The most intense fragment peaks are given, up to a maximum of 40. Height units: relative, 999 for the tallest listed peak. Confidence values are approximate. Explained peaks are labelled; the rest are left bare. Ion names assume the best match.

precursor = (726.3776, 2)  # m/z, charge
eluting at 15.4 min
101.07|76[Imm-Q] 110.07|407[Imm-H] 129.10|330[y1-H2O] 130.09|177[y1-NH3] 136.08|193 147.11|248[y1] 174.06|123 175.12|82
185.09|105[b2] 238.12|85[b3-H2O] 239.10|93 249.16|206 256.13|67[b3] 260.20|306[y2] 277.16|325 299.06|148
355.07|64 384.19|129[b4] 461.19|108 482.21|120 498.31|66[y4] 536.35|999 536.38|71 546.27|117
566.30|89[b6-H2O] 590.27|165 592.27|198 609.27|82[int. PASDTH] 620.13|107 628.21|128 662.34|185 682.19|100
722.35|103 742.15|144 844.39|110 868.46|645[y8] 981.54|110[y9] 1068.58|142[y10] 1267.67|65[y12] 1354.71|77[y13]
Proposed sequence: PSAQSLPASDTHLK (99%)
Modified residues: none
Formula: C62H102N18O22
Error: -0.7 ppm
Share of listed intensity explained: 45%
Bond coverage: 9 of 13
From protein: Pregnancy zone protein (Pzp, Q61838)
Position in protein: 572-585
Residues whose order the peaks leave open: P7-D10, T11-H12

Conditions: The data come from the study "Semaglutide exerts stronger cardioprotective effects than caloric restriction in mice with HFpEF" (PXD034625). Organism of origin: Mus musculus. Aged female mice were fed a high-fat diet with angiotensin II infusion to model HFpEF, then treated with semaglutide, vehicle or pair feeding, and compared with chow controls. Left ventricle and plasma proteomes were measured. Protein digestion was performed with trypsin. Precursor fragmentation: HCD.